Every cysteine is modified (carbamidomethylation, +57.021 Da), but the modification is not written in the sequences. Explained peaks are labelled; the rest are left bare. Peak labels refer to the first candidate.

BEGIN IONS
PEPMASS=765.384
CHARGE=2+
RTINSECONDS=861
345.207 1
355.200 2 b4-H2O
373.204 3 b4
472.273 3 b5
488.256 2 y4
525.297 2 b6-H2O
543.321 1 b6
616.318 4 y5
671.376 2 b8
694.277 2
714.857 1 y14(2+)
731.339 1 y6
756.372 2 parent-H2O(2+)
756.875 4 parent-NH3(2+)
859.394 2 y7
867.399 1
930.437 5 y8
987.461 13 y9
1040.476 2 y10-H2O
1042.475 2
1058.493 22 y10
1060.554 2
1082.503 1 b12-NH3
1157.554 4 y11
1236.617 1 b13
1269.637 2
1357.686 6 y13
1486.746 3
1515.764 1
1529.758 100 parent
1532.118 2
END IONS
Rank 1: TASLVAGAQDQGHFK [99%]
Explained intensity: 92%
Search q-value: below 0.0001
Source protein: Plasma membrane ATPase (PDIGIT_LOCUS4221, A0A9W4U9B9)
Observed mass: 1528.753 Da
Stretches of unproven order: S3-L4, G12-H13, F14-K15

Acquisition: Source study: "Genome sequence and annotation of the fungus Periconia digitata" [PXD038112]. Sampled organism(s): Periconia digitata. Sample conditions: strain: Y3 (CNCM I-4278); material: mycelium. Protease used: trypsin. The spectra were recorded on timsTOF Pro.